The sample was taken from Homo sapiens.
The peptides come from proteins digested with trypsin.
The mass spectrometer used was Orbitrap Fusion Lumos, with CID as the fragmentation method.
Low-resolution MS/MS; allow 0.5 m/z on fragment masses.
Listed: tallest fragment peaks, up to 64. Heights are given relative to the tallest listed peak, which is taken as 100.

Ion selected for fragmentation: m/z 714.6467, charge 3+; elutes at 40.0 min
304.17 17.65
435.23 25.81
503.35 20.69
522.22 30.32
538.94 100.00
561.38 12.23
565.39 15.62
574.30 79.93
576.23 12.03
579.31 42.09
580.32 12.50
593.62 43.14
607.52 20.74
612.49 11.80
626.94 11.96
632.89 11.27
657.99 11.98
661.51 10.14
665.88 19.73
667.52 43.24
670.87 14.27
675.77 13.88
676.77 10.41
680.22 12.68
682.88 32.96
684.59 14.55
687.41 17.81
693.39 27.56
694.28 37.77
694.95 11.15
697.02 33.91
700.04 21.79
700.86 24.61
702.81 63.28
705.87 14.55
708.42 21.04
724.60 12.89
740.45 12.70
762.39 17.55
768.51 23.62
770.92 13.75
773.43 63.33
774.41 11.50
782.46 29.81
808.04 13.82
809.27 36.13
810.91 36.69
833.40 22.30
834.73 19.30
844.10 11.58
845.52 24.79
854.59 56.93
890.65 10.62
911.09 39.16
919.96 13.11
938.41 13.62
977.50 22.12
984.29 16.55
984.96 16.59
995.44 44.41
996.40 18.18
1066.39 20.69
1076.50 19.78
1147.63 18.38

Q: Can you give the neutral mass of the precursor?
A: 2140.918 Da, obtained as 3 × (m/z − 1.00728).

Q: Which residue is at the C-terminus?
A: Arginine, symbol R.

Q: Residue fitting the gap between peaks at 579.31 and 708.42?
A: The distance between the peaks is 129.11, which fits the residue mass of glutamate (E), 129.04.

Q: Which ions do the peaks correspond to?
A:
304.17 → y2
435.23 → y3
522.22 → y4
579.31 → y5
708.42 → y6
809.27 → y7
938.41 → y8
995.44 → y9
1066.39 → y10
626.94 → y12²⁺
762.39 → b6
833.40 → b7
1076.50 → b10
538.94 → b10²⁺
1147.63 → b11
667.52 → b13²⁺
782.46 → b15²⁺
810.91 → b16²⁺
854.59 → b17²⁺
919.96 → b18²⁺
565.39 → b11-H2O²⁺
773.43 → b15-H2O²⁺
845.52 → b17-H2O²⁺
911.09 → b18-H2O²⁺
574.30 → b4 or b11²⁺
580.32 → y5+i
996.40 → y9+i

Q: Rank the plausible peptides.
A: [TMT6plex]-ASGEGMAGDAAGETEGSMER (secure, 99%)

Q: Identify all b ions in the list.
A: b6, b7, b10, b11, b13, b15, b16, b17 and b18.

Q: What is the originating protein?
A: Transforming acidic coiled-coil-containing protein 2 (TACC2, O95359), residues 1357 to 1376.

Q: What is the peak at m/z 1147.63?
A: m/z 1147.63 is labelled b11, which refers to the first 11 residues (ASGEGMAGDAA), charge 1+.

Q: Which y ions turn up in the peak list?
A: y2, y3, y4, y5, y6, y7, y8, y9, y10 and y12.